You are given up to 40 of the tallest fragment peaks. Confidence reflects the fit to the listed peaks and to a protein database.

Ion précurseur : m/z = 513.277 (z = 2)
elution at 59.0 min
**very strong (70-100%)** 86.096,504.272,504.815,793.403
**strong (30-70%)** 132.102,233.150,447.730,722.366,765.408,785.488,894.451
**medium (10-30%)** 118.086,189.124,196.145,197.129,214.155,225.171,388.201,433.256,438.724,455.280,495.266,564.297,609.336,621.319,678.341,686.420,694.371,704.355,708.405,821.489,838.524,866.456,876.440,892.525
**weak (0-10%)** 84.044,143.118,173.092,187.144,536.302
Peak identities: 132.102: y_1 +L; 233.150: y_2 +T; 433.256: b_3 +RLY; 564.297: b_4 +M; 621.319: b_5 +G; 722.366: b_6 +T; 793.403: b_7 +A; 894.451: b_8 +T; 447.730: b_8(2+); 704.355: b_6-18; 388.201: b_7-18(2+); 876.440: b_8-18; 438.724: b_8-18(2+); 536.302: a_4; 694.371: a_6; 765.408: a_7; 866.456: a_8; 504.272: precursor-18(2+); 173.092: internal TA; 86.096: Imm-L/I
ID: RLYMGTATL
Chance of being right: 99%
Other possibilities: none in contention
Modified residues: none | Calculated monoisotopic mass: 1024.5376 Da | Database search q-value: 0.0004 | Measured neutral mass: 1024.539 Da | Order taken from the database: R1-Y3

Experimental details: Biological source: Homo sapiens. Recorded for this sample: run type: fraction series; strain: SK-N-MC expressing HLA-A*02:01; material: cells; health: Ewing sarcoma; treatment: interferon gamma; dose: 100 IU/mL; time: 24 h; extract: HLA class I peptides (bb7.2 immunoprecipitation); fraction: 10. No protease step here; the peptides were measured undigested. Fragment spectra were generated by HCD and measured on Orbitrap Fusion.